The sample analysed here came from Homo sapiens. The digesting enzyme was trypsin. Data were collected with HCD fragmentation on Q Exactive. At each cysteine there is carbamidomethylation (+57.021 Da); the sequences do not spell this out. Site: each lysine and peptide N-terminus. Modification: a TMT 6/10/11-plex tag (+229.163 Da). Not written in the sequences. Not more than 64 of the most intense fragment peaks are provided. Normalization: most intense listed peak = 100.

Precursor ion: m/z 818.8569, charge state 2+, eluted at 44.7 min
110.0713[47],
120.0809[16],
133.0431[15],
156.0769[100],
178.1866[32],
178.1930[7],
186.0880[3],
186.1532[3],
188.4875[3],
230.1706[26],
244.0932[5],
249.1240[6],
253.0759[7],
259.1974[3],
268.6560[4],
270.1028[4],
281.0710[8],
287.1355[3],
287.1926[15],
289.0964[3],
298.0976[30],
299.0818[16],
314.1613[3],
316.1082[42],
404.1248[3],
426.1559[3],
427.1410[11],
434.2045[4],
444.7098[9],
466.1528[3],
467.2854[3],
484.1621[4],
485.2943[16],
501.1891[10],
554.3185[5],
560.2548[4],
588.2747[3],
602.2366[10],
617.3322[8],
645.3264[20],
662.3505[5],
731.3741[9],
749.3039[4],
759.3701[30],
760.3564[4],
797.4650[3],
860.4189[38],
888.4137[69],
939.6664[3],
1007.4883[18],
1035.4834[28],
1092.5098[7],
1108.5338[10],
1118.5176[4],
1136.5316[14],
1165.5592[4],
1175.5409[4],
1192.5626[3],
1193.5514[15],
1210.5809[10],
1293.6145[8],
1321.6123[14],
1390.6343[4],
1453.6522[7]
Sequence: GPTCNEFTGQCH (99%)
Mods: only the fixed ones
Intensity explained: 81%
Cleavages seen: 10 of 11
Organism: Homo sapiens
Observed mass: 1635.699 Da
Residues the ladder does not order: P2-T3
Fragment ions:
110.0713: Imm-H
120.0809: Imm-F
133.0431: Imm-C(cam)
156.0769: y1
186.0880: int GQ
230.1706: cleaved tag
244.0932: int NE
249.1240: int FT
259.1974: a1
287.1355: int TGQ
287.1926: b1
289.0964: int QC
298.0976: y2-18
316.1082: y2
404.1248: int CNE
426.1559: y3-18
427.1410: y3-17
434.2045: int FTGQ
467.2854: b3-18
484.1621: y4-17
485.2943: b3
501.1891: y4
602.2366: y5
617.3322: a4
645.3264: b4
731.3741: a5
749.3039: y6
759.3701: b5
860.4189: a6
888.4137: b6
1007.4883: a7
1035.4834: b7
1108.5338: a8
1118.5176: b8-18
1136.5316: b8
1165.5592: a9
1175.5409: b9-18
1193.5514: b9
1293.6145: a10
1321.6123: b10